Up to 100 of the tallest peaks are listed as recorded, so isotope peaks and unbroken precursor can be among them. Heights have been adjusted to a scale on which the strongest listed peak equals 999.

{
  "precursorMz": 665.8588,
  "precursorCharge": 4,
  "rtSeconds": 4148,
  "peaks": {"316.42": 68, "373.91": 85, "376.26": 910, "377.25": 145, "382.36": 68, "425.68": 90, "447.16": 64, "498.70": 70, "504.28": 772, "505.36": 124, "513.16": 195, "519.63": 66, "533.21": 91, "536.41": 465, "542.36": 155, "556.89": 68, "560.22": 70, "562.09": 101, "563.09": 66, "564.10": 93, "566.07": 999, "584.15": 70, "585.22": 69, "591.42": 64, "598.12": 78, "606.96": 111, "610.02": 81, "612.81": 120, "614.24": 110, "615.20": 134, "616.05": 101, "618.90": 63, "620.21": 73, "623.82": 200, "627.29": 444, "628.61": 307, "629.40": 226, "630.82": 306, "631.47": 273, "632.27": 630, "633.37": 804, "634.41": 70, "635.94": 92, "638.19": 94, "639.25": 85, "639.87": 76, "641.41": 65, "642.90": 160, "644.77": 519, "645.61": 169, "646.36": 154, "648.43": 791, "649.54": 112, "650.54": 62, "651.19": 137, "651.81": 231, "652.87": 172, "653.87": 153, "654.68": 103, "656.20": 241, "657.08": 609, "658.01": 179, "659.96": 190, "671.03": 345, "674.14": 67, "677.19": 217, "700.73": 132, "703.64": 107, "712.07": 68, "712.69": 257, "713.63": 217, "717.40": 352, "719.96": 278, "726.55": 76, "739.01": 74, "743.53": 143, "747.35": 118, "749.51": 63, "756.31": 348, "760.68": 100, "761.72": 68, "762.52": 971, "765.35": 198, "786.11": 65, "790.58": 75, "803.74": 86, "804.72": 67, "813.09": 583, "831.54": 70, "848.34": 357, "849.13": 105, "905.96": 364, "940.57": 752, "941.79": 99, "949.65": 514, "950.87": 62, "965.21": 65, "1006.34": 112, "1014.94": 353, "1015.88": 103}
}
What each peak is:
376.26 → y1 +K[TMT6plex]
504.28 → y2 +Q
632.27 → y3 +Q
618.90 → y9^2
556.89 → b8^2
628.61 → b10^2 +GS
756.31 → b13^2 +PAS
813.09 → b14^2 +L
848.34 → b15^2 +A
905.96 → b16^2 +D
949.65 → b17^2 +S
1014.94 → b18^2 +M
377.25 → y1+i
505.36 → y2+i
Top hit: [TMT6plex]-LTHFPTVSGSPASLADSMQQK[TMT6plex] (99%)
Modifications: a TMT 6/10/11-plex tag on the N-terminus and a TMT 6/10/11-plex tag on K21; Elemental formula: C111[13C]8H192N28[15N]2O36S; Calculated mass: 2659.4045 Da; Matched intensity: 26%; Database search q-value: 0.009; Precursor neutral mass: 2659.406 Da; Stretches of unproven order: L1-S8, G9-S10, P11-A12

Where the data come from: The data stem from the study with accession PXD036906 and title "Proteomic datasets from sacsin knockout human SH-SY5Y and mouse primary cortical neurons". The sample was obtained from Mus musculus. Digestion of the proteins employed trypsin. Spectra were acquired by CID fragmentation. MS2 resolution: low (0.5 m/z tolerance).